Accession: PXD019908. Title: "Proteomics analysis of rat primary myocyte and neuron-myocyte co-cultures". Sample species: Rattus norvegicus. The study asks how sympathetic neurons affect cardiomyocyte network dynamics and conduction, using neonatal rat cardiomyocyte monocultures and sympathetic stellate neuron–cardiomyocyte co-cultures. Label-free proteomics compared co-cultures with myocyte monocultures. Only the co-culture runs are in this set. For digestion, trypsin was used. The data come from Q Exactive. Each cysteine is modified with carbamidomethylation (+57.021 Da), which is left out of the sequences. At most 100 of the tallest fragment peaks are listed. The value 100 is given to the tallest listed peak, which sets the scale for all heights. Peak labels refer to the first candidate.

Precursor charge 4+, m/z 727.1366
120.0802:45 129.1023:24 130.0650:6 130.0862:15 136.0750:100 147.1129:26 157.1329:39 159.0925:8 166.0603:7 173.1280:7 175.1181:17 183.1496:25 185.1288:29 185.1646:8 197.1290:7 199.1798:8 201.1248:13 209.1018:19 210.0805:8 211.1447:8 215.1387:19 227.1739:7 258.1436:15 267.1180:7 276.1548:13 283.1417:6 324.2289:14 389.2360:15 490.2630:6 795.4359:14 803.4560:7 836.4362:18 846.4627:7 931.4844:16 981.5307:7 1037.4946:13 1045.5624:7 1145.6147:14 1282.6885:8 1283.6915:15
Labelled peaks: {"147.1129": "y(1)", "276.1548": "y(2)", "389.2360": "y(3)", "931.4844": "y(7)", "1145.6147": "y(9)", "1282.6885": "y(10)", "185.1288": "b(2)", "836.4362": "b(8)", "129.1023": "y(1)-H2O", "130.0862": "y(1)-NH3", "258.1436": "y(2)-H2O", "157.1329": "a(2)", "183.1496": "int PI-CO", "197.1290": "int TL-H2O", "199.1798": "int II-CO", "211.1447": "int PI", "215.1387": "int TL", "227.1739": "int II", "324.2289": "int PIL", "136.0750": "Imm-Y", "159.0925": "Imm-W"}
Peptide candidates:
* LAIIHCAGYSDPILVHTLWQDIIEK, fairly high, 90%
Modified residues: only the fixed ones | Formula: C134H209N33O37S | Theoretical neutral mass: 2904.5208 Da | Mass error: -1.2 ppm | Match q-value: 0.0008 | Measured neutral mass: 2904.517 Da | Order taken from the database: L1-A2, I3-G8, Y9-V15, T17-L18, W19-I22